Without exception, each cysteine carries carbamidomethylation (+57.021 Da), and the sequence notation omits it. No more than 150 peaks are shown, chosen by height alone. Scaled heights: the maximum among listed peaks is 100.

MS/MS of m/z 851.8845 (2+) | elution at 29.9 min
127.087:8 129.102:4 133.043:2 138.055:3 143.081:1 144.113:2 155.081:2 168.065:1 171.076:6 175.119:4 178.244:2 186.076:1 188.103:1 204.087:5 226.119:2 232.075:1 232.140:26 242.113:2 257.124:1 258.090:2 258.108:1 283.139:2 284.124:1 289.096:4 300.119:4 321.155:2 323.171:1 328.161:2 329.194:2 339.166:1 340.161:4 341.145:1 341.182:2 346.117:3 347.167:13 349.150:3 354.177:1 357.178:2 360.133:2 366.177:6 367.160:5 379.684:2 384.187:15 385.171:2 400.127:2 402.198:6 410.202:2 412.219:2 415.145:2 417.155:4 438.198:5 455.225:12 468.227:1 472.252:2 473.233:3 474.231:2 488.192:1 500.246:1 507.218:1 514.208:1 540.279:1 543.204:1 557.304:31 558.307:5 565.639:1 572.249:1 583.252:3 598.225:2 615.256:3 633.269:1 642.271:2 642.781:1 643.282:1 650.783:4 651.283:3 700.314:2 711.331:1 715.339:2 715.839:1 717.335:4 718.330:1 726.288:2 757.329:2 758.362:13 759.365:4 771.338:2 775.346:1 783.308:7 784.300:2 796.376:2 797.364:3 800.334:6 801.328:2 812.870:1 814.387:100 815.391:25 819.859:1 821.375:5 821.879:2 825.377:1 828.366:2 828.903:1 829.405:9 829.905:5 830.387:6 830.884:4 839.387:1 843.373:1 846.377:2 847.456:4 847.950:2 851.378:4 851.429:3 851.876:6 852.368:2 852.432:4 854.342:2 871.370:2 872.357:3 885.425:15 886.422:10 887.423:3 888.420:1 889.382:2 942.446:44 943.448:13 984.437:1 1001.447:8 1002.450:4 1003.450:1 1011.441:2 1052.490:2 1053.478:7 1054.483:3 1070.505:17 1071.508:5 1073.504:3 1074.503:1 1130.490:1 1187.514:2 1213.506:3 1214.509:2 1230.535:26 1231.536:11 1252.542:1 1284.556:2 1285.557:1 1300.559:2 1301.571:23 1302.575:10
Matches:
  ETK(carb)ACQGAPCPIDGR (moderate)
  (carb)-ETKACQGAPCPIDGR (very weak)
Source protein: Thrombospondin-2 (THBS2, P35442); Location: 482-496; Protein's organism: Homo sapiens
Assigned peaks for the leading candidate: 175.119 -> y1 +R; 232.140 -> y2 +G; 347.167 -> y3 +D; 557.304 -> y5 +PI; 717.335 -> y6 +C; 814.387 -> y7 +P; 885.425 -> y8 +A; 942.446 -> y9 +G; 1070.505 -> y10 +Q; 1230.535 -> y11 +C; 1301.571 -> y12 +A; 402.198 -> b3 +ETK(carb); 473.233 -> b4 +A; 633.269 -> b5 +C; 889.382 -> b8 +QGA; 540.279 -> y5-17; 700.314 -> y6-17; 796.376 -> y7-18; 797.364 -> y7-17; 1052.490 -> y10-18; 1053.478 -> y10-17; 1213.506 -> y11-17; 1284.556 -> y12-17; 642.781 -> y12-17^2; 384.187 -> b3-18; 385.171 -> b3-17; 455.225 -> b4-18; 615.256 -> b5-18; 800.334 -> b7-18; 871.370 -> b8-18; 872.357 -> b8-17; 843.373 -> precursor-17^2; 226.119 -> internal-GAP; 232.075 -> internal-AC; 257.124 -> internal-QGA; 258.090 -> internal-PC; 289.096 -> internal-CQ; 346.117 -> internal-CQG; 354.177 -> internal-QGAP; 360.133 -> internal-ACQ; 417.155 -> internal-ACQG; 468.227 -> internal-PCPI; 583.252 -> internal-PCPID; 133.043 -> imm C(cam); 558.307 -> y5+i; 643.282 -> y12-17^2+i; 815.391 -> y7+i; 886.422 -> y8+i; 887.423 -> y8+2i; 888.420 -> y8+3i; 943.448 -> y9+i; 1054.483 -> y10-17+i; 1071.508 -> y10+i; 1214.509 -> y11-17+i; 1231.536 -> y11+i; 1285.557 -> y12-17+i; 1302.575 -> y12+i

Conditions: In terms of species, the sample is from Homo sapiens. Sample conditions: material: intervertebral disc; extract: 4M guanidine hydrochloride extract, tryptic peptides; fraction: high pH reversed-phase fraction 2. Peptides were produced with trypsin as the protease. The instrument in this experiment was Orbitrap Fusion Lumos; ions were fragmented by HCD.